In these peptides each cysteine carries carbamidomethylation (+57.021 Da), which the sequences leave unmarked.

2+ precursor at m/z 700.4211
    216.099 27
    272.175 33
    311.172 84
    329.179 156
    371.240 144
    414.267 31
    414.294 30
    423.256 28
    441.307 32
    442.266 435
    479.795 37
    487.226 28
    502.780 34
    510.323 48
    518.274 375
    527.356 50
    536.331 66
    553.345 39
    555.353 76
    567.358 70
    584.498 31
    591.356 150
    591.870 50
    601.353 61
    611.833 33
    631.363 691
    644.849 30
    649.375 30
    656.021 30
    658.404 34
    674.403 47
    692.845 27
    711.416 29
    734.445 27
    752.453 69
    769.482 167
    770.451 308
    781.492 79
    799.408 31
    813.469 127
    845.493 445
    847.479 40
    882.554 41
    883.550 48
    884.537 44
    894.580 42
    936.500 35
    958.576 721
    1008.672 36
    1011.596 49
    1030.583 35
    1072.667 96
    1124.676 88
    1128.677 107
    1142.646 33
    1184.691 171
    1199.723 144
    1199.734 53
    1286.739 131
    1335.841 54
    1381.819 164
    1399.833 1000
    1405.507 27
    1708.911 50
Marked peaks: 272.18 is y2, 371.24 is y3, 518.27 is y4, 631.36 is y5, 845.49 is y6, 423.26 is y6^2, 958.58 is y7, 479.80 is y7^2, 536.33 is y8^2, 1199.72 is y9, 1286.74 is y10, 329.18 is b3, 442.27 is b4, 555.35 is b5, 769.48 is b6, 882.55 is b7, 1128.68 is b9, 567.36 is y5-CH4SO, 781.49 is y6-CH4SO, 894.58 is y7-CH4SO, 311.17 is b3-H2O, 752.45 is b6-NH3, 1011.60 is b8-H2O, 527.36 is a5, 1399.83 is precursor, 216.10 is int SQ, 441.31 is int ILK[hydroxyisobutyryl]
Call: LSQILK[hydroxyisobutyryl]IM[Oxidation]VPR (90%)
Modifications: hydroxyisobutyrylation on K6 and oxidation on M8
Calculated mass: 1398.8269 Da
Error: +0.6 ppm
Protein match: ATP-binding cassette sub-family D member 3 (Abcd3, P55096)
Location: 67-77

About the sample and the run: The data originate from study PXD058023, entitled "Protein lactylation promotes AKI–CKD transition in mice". The sample was obtained from Mus musculus. Sample conditions: material: kidney. The peptides result from digestion with trypsin. Data were collected on timsTOF Pro. Fragment peaks have been charge-reduced to 1+ wherever their charge could be determined.